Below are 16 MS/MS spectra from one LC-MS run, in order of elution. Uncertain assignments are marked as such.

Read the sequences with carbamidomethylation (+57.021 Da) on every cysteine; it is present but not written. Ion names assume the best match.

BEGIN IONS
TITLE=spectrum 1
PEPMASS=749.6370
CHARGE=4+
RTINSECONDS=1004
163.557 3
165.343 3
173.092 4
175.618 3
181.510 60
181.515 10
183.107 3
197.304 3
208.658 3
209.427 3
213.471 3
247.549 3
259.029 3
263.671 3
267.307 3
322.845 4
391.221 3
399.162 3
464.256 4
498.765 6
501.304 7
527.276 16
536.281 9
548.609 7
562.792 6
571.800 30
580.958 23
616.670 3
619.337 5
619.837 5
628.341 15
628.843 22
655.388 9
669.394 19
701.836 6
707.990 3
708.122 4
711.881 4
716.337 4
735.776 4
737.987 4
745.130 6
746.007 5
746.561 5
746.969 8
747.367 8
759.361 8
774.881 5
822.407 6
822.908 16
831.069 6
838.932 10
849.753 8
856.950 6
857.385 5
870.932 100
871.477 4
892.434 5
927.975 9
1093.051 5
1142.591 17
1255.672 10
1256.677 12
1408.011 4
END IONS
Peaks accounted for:
m/z 822.407: y16++
m/z 548.609: y16+++
m/z 870.932: y17++
m/z 580.958: y17+++
m/z 655.388: b7
m/z 464.256: b11++
m/z 536.281: b13++
m/z 1142.591: b14
m/z 571.800: b14++
m/z 1255.672: b15
m/z 628.341: b15++
m/z 838.932: y17-CH4SO++
m/z 391.221: b9-H2O++
m/z 498.765: b12-H2O++
m/z 527.276: b13-H2O++
m/z 562.792: b14-H2O++
m/z 619.337: b15-H2O++
m/z 745.130: precursor-H2O++++
m/z 619.837: b15-H2O++ M+1
m/z 628.843: b15++ M+1
m/z 1256.677: b15 M+1
Possible peptides:
1. RGGSLALSGAGSGALPPPGSRPM(+15.99)SAVADDLSK, low

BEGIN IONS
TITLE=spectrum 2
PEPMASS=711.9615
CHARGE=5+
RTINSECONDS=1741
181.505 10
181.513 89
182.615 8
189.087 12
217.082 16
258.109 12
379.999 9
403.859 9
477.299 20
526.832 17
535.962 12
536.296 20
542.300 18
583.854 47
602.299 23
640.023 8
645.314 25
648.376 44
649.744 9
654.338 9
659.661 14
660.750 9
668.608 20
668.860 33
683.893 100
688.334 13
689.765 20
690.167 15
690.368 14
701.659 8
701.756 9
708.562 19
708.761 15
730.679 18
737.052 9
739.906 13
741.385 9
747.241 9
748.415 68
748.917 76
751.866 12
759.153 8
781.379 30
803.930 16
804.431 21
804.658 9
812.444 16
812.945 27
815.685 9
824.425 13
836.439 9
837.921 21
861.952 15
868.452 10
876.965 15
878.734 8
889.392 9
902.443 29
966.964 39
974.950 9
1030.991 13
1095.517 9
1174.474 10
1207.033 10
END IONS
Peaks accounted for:
m/z 477.299: y8++
m/z 526.832: y9++
m/z 583.854: y10++
m/z 648.376: y11++
m/z 683.893: y12++
m/z 748.415: y13++
m/z 812.444: y14++
m/z 876.965: y15++
m/z 217.082: b2
m/z 781.379: b13++
m/z 837.921: b14++
m/z 902.443: b15++
m/z 966.964: b16++
m/z 1030.991: b17++
m/z 1095.517: b18++
m/z 730.679: b18+++
m/z 739.906: y13-NH3++
m/z 803.930: y14-NH3++
m/z 868.452: y15-NH3++
m/z 189.087: a2
m/z 708.562: precursor-NH3^5
m/z 258.109: internal EQ
m/z 708.761: precursor-NH3^5 M+1
m/z 748.917: y13++ M+1
m/z 804.431: y14-NH3++ M+1
m/z 812.945: y14++ M+1
Possible peptides:
1. SELSDTCRKEELLLEEQEAENVELRPGLLR, high
Chemical formula: C149H251N43O55S
Mass error: -4.9 ppm

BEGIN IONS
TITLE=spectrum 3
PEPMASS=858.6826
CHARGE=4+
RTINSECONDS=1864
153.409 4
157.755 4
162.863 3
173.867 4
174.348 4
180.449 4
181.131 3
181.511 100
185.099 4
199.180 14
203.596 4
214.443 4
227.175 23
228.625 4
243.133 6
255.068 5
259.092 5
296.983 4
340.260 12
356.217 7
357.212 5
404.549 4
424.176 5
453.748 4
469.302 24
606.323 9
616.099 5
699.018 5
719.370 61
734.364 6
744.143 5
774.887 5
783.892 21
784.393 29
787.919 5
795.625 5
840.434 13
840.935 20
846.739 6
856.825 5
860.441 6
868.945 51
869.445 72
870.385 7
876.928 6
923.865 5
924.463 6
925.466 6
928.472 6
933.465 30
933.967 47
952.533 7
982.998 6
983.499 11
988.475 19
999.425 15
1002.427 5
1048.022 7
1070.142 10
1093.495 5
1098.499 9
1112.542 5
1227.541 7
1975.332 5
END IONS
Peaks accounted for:
m/z 606.323: y10++
m/z 404.549: y10+++
m/z 719.370: y12++
m/z 783.892: y13++
m/z 840.434: y14++
m/z 868.945: y15++
m/z 933.465: y16++
m/z 982.998: y17++
m/z 988.475: y26+++
m/z 227.175: b2
m/z 340.260: b3
m/z 469.302: b4
m/z 952.533: b9
m/z 869.445: y7-NH3
m/z 774.887: y13-H2O++
m/z 924.463: y16-H2O++
m/z 199.180: a2
m/z 243.133: internal IE
m/z 259.092: internal EE
m/z 356.217: internal IIE
m/z 784.393: y13++ M+1
m/z 840.935: y14++ M+1
m/z 933.967: y16++ M+1
m/z 983.499: y17++ M+1
Possible peptides:
1. IIIEPPSTTQEEEVEGLEPEPVEEDRPLTR, high
Chemical formula: C148H239N37O56
Mass error: +0.6 ppm

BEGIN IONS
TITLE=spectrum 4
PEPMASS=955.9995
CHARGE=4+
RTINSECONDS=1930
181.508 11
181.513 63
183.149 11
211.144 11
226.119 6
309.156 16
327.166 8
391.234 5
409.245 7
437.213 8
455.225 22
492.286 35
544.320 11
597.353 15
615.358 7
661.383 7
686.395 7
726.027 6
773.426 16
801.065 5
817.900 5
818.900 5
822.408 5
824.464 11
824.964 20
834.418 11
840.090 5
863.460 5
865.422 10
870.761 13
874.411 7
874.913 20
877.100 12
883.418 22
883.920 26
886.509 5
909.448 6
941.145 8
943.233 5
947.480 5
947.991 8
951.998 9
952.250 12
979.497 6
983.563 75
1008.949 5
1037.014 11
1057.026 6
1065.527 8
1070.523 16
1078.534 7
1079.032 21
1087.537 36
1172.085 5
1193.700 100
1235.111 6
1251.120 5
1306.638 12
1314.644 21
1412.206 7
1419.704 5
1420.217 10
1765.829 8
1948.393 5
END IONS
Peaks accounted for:
m/z 544.320: y5
m/z 615.358: y6
m/z 686.395: y7
m/z 773.426: y8
m/z 886.509: y9
m/z 983.563: y10
m/z 492.286: y10++
m/z 1193.700: y12
m/z 597.353: y12++
m/z 661.383: y13++
m/z 824.464: y17++
m/z 817.900: b15++
m/z 1765.829: b16
m/z 883.418: b16++
m/z 1037.014: b19++
m/z 1087.537: b20++
m/z 1314.644: b25++
m/z 1419.704: b27++
m/z 874.411: b16-H2O++
m/z 874.913: b16-NH3++
m/z 1078.534: b20-H2O++
m/z 1079.032: b20-NH3++
m/z 183.149: internal PL-CO
m/z 211.144: internal PL
m/z 226.119: internal QP
m/z 309.156: internal TQP-H2O
m/z 327.166: internal TQP
m/z 409.245: internal PPLT
m/z 455.225: internal PAGTQ
m/z 824.964: y17++ M+1
m/z 883.920: b16++ M+1
m/z 1420.217: b27++ M+1
Possible peptides:
1. QQSTELDRHLQGGPSMPPLTPAGTQPLPLSAAGQLAR, high
Chemical formula: C164H270N50O53S
Mass error: -0.0 ppm

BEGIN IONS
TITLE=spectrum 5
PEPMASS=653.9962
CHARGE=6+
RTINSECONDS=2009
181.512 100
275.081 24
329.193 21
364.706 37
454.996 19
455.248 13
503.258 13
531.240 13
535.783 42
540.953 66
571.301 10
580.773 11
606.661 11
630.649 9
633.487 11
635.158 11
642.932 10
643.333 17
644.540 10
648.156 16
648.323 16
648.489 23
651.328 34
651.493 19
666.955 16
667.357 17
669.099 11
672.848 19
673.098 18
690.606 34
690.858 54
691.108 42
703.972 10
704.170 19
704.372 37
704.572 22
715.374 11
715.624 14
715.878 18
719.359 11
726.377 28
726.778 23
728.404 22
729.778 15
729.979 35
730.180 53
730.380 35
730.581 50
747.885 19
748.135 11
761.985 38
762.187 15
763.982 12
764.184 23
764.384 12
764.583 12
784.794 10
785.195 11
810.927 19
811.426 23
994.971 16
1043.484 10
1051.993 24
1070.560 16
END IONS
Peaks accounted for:
m/z 329.193: y3
m/z 728.404: y7
m/z 364.706: y7++
m/z 1070.560: y11
m/z 535.783: y11++
m/z 571.301: y12++
m/z 503.258: y16+++
m/z 810.927: y17++
m/z 540.953: y17+++
m/z 275.081: b2
m/z 531.240: b8++
m/z 580.773: b9++
m/z 994.971: b16++
m/z 1051.993: b17++
m/z 1043.484: b17-NH3++
m/z 811.426: y17++ M+1
Possible peptides:
1. NCEWLTKEVAELERETNPVLAASHAPSSAPSSKPGR, high
Chemical formula: C167H268N50O57S
Mass error: +0.1 ppm

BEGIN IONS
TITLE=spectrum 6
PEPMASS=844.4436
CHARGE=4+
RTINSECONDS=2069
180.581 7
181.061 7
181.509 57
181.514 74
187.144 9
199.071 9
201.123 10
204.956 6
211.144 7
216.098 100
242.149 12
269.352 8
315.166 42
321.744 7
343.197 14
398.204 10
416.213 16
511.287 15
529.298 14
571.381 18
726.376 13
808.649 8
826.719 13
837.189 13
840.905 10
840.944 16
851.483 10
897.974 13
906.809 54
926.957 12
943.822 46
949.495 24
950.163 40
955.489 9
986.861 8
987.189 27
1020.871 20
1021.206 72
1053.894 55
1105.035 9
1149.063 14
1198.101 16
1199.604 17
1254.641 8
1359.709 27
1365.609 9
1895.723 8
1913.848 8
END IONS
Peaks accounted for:
m/z 571.381: y5
m/z 726.376: y14++
m/z 1198.101: y22++
m/z 1254.641: y23++
m/z 1359.709: y25++
m/z 906.809: y25+++
m/z 949.495: y26+++
m/z 987.189: y27+++
m/z 1020.871: y28+++
m/z 1053.894: y29+++
m/z 216.098: b2
m/z 315.166: b3
m/z 416.213: b4
m/z 529.298: b5
m/z 199.071: b2-NH3
m/z 398.204: b4-H2O
m/z 511.287: b5-H2O
m/z 201.123: internal VT
m/z 211.144: internal PL
m/z 242.149: internal LQ
m/z 343.197: internal TLQ
m/z 1021.206: y28+++ M+1
Possible peptides:
1. SQVTLQPLLVCNLDVKDSHEEAANAAPLTLK, high
Chemical formula: C146H244N40O49S
Mass error: -2.9 ppm

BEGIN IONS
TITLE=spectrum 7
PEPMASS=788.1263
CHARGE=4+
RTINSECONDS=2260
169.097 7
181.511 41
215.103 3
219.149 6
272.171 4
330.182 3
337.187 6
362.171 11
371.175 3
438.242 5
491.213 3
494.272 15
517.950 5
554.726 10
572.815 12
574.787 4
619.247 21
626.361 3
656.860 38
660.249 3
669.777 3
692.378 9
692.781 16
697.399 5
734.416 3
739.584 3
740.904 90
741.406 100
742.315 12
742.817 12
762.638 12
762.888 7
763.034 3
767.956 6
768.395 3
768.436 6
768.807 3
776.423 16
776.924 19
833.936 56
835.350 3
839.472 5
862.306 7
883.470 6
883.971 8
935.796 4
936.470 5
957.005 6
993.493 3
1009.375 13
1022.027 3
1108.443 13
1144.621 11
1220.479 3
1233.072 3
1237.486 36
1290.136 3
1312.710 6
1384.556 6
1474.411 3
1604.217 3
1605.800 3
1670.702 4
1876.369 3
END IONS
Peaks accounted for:
m/z 272.171: y2
m/z 626.361: y6
m/z 697.399: y7
m/z 768.436: y8
m/z 839.472: y9
m/z 1144.621: y12
m/z 572.815: y12++
m/z 1312.710: y14
m/z 656.860: y14++
m/z 438.242: y14+++
m/z 692.378: y15++
m/z 740.904: y16++
m/z 494.272: y16+++
m/z 776.423: y17++
m/z 517.950: y17+++
m/z 833.936: y18++
m/z 883.470: y19++
m/z 957.005: y20++
m/z 371.175: b3
m/z 660.249: b5
m/z 862.306: b7
m/z 1009.375: b8
m/z 1108.443: b9
m/z 1237.486: b10
m/z 1384.556: b11
m/z 169.097: internal AP
m/z 215.103: internal VD
m/z 337.187: internal APAP
m/z 362.171: internal DFV
m/z 491.213: internal DFVE
m/z 741.406: y16++ M+1
m/z 776.924: y17++ M+1
m/z 883.971: y19++ M+1
Possible peptides:
1. CPLCESDFVEFVDAPAPAPAHAAAGPSIPR, high
2. PCLCESDFVEFVDAPAPAPAHAAAGPSIPR, very low
These differ by one swap of neighbours.
Chemical formula: C139H209N37O43S2
Mass error: +0.5 ppm

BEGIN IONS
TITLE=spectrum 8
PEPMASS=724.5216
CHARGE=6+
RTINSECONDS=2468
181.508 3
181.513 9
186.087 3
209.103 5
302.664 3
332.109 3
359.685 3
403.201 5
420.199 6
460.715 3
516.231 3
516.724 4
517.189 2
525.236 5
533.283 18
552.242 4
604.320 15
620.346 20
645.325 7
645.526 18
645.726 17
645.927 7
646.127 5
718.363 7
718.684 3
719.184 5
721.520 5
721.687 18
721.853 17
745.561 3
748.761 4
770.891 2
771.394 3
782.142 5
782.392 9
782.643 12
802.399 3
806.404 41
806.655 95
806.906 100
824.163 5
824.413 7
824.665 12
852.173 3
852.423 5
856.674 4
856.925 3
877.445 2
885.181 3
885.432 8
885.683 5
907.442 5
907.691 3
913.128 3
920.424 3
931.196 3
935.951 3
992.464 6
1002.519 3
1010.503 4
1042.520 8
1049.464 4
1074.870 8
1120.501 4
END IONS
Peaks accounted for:
m/z 620.346: y10++
m/z 770.891: y13++
m/z 877.445: y15++
m/z 1002.519: y17++
m/z 913.128: y23+++
m/z 1042.520: y27+++
m/z 1074.870: y28+++
m/z 209.103: b2
m/z 420.199: b5
m/z 533.283: b6
m/z 604.320: b7
m/z 302.664: b7++
m/z 718.363: b8
m/z 359.685: b8++
m/z 403.201: b9++
m/z 920.424: b10
m/z 460.715: b10++
m/z 1049.464: b11
m/z 525.236: b11++
m/z 1120.501: b12
m/z 516.231: b11-H2O++
m/z 516.724: b11-NH3++
m/z 552.242: b12-NH3++
m/z 721.520: precursor-H2O^6
m/z 721.687: precursor-NH3^6
m/z 332.109: internal SDE
m/z 721.853: precursor-NH3^6 M+1
m/z 771.394: y13++ M+1
Possible peptides:
1. HAPGGIANSDEAPPGAYNAQEYKHLNVGEDVRELFSYIGR, high
Chemical formula: C191H285N55O62
Mass error: +0.5 ppm

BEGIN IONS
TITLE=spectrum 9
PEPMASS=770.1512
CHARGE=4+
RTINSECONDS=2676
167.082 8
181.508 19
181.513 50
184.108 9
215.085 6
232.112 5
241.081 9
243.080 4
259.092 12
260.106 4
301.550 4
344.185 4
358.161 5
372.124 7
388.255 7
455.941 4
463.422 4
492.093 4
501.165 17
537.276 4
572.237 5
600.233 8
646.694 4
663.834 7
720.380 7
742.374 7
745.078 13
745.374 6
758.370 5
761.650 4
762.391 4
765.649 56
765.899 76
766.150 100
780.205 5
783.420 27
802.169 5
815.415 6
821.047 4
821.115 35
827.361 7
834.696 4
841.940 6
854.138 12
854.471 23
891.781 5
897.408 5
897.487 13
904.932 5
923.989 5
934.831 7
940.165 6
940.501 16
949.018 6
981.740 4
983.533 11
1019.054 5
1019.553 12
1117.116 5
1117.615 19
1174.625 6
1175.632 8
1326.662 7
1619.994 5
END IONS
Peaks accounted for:
m/z 388.255: y3
m/z 1326.662: y11
m/z 663.834: y11++
m/z 720.380: y12++
m/z 841.940: y14++
m/z 983.533: y17++
m/z 1019.054: y18++
m/z 1117.116: y20++
m/z 745.078: y20+++
m/z 1174.625: y21++
m/z 783.420: y21+++
m/z 821.115: y22+++
m/z 854.138: y23+++
m/z 940.165: y25+++
m/z 260.106: b2
m/z 243.080: b2-NH3
m/z 372.124: b3-NH3
m/z 501.165: b4-NH3
m/z 600.233: b5-NH3
m/z 827.361: b7-H2O
m/z 232.112: a2
m/z 765.649: precursor-H2O++++
m/z 765.899: precursor-NH3++++
m/z 241.081: internal EE-H2O
m/z 259.092: internal EE
m/z 358.161: internal EEV
m/z 766.150: precursor-NH3++++ M+1
m/z 854.471: y23+++ M+1
m/z 940.501: y25+++ M+1
m/z 1019.553: y18++ M+1
Possible peptides:
1. QMEEVIDPVAAVLDKLPENRTPEDIQK, high
Chemical formula: C133H221N35O46S
Mass error: +0.2 ppm

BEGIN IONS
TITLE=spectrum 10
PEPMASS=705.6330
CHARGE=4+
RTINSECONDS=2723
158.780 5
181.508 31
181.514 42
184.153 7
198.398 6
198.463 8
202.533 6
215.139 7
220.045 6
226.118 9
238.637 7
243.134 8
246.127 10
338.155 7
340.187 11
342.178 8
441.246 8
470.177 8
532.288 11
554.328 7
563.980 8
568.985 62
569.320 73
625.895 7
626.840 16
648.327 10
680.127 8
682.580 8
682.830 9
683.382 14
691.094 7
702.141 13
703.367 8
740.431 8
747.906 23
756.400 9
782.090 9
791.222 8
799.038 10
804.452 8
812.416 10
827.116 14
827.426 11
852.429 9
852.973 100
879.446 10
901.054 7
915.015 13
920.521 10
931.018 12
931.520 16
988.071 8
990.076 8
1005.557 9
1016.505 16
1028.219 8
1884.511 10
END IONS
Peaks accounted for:
m/z 626.840: y11++
m/z 747.906: y13++
m/z 804.452: y14++
m/z 852.973: y15++
m/z 568.985: y15+++
m/z 931.018: y17++
m/z 342.178: b4
m/z 441.246: b5
m/z 554.328: b6
m/z 812.416: b8
m/z 1016.505: b10
m/z 340.187: internal PLE
m/z 569.320: y15+++ M+1
m/z 931.520: y17++ M+1
Possible peptides:
1. AAAQVLEEFGVPLELTVVSAHRTPER, high
Chemical formula: C125H203N35O39
Mass error: +1.8 ppm

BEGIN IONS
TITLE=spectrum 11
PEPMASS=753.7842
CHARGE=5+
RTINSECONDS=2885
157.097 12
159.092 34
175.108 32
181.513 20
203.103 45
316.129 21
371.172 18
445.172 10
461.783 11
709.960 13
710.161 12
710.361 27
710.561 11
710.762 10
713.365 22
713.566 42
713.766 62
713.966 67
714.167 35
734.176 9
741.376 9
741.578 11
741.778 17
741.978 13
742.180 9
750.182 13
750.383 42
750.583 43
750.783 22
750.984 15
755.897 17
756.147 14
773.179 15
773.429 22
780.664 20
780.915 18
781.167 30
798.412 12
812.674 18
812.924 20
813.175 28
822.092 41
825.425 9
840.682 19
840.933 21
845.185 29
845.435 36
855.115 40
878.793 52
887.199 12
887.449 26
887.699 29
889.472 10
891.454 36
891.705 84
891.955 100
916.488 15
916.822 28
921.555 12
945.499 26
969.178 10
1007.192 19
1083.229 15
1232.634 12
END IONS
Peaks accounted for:
m/z 825.425: y14++
m/z 889.472: y15++
m/z 798.412: y20+++
m/z 1232.634: y21++
m/z 822.092: y21+++
m/z 855.115: y22+++
m/z 878.793: y23+++
m/z 916.488: y24+++
m/z 945.499: y25+++
m/z 969.178: y26+++
m/z 1007.192: y27+++
m/z 1083.229: y29+++
m/z 713.365: y31^5
m/z 203.103: b2
m/z 371.172: b3-H2O
m/z 175.108: a2
m/z 750.182: precursor-H2O^5
m/z 750.383: precursor-NH3^5
m/z 445.172: internal WEE
m/z 159.092: imm(W)
m/z 713.566: y31^5 M+1
m/z 713.766: y31^5 M+2
m/z 713.966: y31^5 M+3
m/z 750.583: precursor-NH3^5 M+1
m/z 750.783: precursor-NH3^5 M+2
m/z 750.984: precursor-NH3^5 M+3
m/z 916.822: y24+++ M+1
Possible peptides:
1. TTWEEVNASLAVAEETQKKIEAASQLYRPCSVR, high
Chemical formula: C162H262N46O55S
Mass error: +0.2 ppm

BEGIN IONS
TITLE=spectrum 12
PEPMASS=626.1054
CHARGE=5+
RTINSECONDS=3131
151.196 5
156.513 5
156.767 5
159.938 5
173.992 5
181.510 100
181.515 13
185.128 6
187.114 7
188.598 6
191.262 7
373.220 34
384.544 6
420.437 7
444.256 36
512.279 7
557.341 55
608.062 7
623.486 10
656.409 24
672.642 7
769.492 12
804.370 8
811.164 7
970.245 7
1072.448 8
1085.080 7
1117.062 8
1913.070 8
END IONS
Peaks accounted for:
m/z 373.220: y3
m/z 187.114: y3++
m/z 444.256: y4
m/z 557.341: y5
m/z 656.409: y6
m/z 769.492: y7
m/z 804.370: b8-H2O
m/z 185.128: internal AL
Possible peptides:
1. TATFCAGILNNIDYNSNECQALVLAPTR, low

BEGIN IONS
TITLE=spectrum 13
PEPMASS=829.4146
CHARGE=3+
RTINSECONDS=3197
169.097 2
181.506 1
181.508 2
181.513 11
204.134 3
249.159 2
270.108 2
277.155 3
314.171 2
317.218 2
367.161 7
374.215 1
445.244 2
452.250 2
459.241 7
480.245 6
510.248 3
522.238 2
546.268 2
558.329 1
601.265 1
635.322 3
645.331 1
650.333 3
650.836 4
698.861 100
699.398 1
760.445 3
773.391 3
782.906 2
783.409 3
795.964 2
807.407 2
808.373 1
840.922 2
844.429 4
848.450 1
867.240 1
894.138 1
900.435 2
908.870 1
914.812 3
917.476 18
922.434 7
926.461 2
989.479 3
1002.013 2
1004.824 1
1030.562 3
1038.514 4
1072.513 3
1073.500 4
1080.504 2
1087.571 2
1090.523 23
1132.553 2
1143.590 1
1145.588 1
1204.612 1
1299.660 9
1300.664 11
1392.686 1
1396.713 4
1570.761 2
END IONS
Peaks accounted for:
m/z 204.134: y2
m/z 317.218: y3
m/z 917.476: y9
m/z 459.241: y9++
m/z 1030.562: y10
m/z 1145.588: y11
m/z 1299.660: y13
m/z 650.333: y13++
m/z 1396.713: y14
m/z 698.861: y14++
m/z 782.906: y16++
m/z 926.461: y19++
m/z 277.155: b2
m/z 635.322: b5
m/z 807.407: b7
m/z 922.434: b8
m/z 1090.523: b10
m/z 1072.513: b10-H2O
m/z 1073.500: b10-NH3
m/z 249.159: a2
m/z 169.097: internal PA
m/z 270.108: internal PGD
m/z 314.171: internal AEL
m/z 367.161: internal PPGD
m/z 480.245: internal PPGDL
m/z 601.265: internal PAMTAE
m/z 650.836: y13++ M+1
m/z 783.409: y16++ M+1
m/z 1300.664: y13 M+1
Possible peptides:
1. YLINMTADPAPPGDLPAMTAELGK, high
Chemical formula: C110H176N26O35S2
Mass error: -0.5 ppm

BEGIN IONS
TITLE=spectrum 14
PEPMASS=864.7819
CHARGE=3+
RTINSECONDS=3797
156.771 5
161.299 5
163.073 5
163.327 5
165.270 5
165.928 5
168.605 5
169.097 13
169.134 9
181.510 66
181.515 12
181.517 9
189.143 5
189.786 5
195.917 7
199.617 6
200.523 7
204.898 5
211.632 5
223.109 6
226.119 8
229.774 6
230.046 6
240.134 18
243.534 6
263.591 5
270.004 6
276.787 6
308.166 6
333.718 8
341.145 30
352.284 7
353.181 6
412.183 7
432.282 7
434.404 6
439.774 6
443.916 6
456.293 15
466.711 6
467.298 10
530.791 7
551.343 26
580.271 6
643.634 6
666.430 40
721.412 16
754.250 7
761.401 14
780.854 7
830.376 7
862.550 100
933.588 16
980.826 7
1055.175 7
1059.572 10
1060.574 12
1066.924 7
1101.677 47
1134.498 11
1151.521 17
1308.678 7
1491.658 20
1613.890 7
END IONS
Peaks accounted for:
m/z 456.293: y4
m/z 666.430: y6
m/z 333.718: y6++
m/z 862.550: y8
m/z 933.588: y9
m/z 467.298: y9++
m/z 1101.677: y11
m/z 551.343: y11++
m/z 721.412: y15++
m/z 761.401: b6
m/z 1151.521: b9
m/z 1491.658: b13
m/z 353.181: b3-NH3
m/z 1134.498: b9-NH3
m/z 169.097: internal PA
m/z 226.119: internal PAG
m/z 240.134: internal PAA
m/z 341.145: internal PAGD
Possible peptides:
1. QLQMFLNEM(+15.99)PAGDPAAPVPLPALR, moderate
2. QLQM(+15.99)FLNEMPAGDPAAPVPLPALR, very low
Localization is not certain.

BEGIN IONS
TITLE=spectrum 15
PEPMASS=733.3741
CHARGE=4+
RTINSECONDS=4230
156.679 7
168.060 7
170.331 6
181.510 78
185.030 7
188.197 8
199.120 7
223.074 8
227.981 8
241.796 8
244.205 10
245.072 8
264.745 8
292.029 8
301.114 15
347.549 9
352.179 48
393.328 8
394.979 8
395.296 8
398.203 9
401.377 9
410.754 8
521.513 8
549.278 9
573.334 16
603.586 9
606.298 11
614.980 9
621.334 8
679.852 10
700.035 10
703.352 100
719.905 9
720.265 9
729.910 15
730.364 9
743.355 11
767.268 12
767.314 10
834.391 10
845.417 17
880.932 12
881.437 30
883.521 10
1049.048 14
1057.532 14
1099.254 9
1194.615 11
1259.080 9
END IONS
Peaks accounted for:
m/z 549.278: y4
m/z 606.298: y5
m/z 703.352: y6
m/z 352.179: y6++
m/z 834.391: y7
m/z 845.417: y14++
m/z 880.932: y15++
m/z 301.114: b3
m/z 1057.532: b10
m/z 1049.048: b19++
Possible peptides:
1. NGEAQLSLLMLALLDKEQEMPGTSWR, high
Chemical formula: C127H208N34O41S2
Mass error: -0.2 ppm

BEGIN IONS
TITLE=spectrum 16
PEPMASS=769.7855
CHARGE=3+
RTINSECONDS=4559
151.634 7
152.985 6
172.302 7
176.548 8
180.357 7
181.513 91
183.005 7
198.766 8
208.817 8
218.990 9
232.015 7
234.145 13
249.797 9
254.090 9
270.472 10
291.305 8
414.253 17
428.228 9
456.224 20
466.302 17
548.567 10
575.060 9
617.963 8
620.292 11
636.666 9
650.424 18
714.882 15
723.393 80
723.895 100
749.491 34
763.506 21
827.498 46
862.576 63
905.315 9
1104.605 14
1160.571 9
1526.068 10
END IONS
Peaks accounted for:
m/z 234.145: y2
m/z 827.498: y8
m/z 414.253: y8++
m/z 1104.605: y10
m/z 723.393: y13++
m/z 466.302: b5
m/z 749.491: b8
m/z 862.576: b9
m/z 714.882: y13-NH3++
m/z 456.224: internal PPFN
m/z 723.895: y13++ M+1
Possible peptides:
1. VPLGVVLAIPPFNYPVNLAVSK, high
Chemical formula: C112H179N25O27
Mass error: -2.4 ppm

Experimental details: The biological source of the sample is Chlamydomonas reinhardtii. Recorded for this sample: strain: CC-4422 (dhc1b-3, mt+); genotype: dhc1b-3 temperature-sensitive dynein-2 heavy chain mutant; material: cilia; treatment: 34 °C for 10 hours, in situ DSSO cross-linking; medium: Tris-acetate-phosphate (TAP); extract: DSSO cross-linked peptides, size exclusion chromatography fraction; fraction: SEC A4. Protein digestion was performed with trypsin. Spectra from Orbitrap Eclipse.